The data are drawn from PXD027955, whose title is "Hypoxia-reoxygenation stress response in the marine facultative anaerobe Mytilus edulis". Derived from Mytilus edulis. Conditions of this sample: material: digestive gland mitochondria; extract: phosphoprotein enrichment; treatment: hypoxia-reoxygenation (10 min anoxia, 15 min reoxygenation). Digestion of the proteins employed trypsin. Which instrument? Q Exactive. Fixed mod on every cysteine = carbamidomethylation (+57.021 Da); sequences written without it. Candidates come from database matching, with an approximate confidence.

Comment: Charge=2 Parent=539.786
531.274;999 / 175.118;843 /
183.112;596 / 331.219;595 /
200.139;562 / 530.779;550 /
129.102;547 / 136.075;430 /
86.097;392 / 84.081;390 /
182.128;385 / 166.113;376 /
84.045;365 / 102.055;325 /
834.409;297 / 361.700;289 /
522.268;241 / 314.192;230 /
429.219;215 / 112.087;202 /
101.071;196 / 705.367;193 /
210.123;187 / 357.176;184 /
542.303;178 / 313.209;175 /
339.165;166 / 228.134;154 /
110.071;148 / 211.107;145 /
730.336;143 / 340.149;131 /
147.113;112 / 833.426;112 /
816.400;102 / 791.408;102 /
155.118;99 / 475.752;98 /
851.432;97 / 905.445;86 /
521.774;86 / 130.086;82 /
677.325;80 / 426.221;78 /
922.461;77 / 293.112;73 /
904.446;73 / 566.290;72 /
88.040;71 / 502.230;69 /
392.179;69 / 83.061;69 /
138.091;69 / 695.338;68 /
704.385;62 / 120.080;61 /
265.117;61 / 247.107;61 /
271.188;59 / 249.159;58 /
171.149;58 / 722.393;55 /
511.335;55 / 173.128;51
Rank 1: QVEYIDRR
Reliability: near certain
Alternatives: none found
Modified residues: none; Formula: C46H75N15O15; Calculated mass: 1077.5567 Da; Share of listed intensity explained: 68%; Backbone bonds with an ion: 5 of 7; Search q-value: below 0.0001; Organism: Mytilus edulis
Ion assignments: [(84.045, "immonium E-H2O"), (86.097, "immonium L/I"), (88.040, "immonium D"), (101.071, "a1"), (102.055, "immonium E"), (112.087, "immonium R-NH3"), (136.075, "immonium Y"), (175.118, "y1"), (200.139, "a2"), (210.123, "b2-H2O"), (211.107, "b2-NH3"), (228.134, "b2"), (265.117, "internal EY-CO"), (293.112, "internal EY"), (313.209, "y2-H2O"), (314.192, "y2-NH3"), (331.219, "y2"), (339.165, "b3-H2O"), (340.149, "b3-NH3"), (357.176, "b3"), (361.700, "y5++"), (392.179, "internal VEY"), (426.221, "y6++"), (429.219, "y3-NH3"), (475.752, "y7++"), (502.230, "b4-H2O"), (530.779, "parent-H2O++"), (531.274, "parent-NH3++"), (542.303, "y4-NH3"), (704.385, "y5-H2O"), (705.367, "y5-NH3"), (722.393, "y5"), (730.336, "b6-H2O"), (833.426, "y6-H2O"), (834.409, "y6-NH3"), (851.432, "y6"), (904.446, "b7")]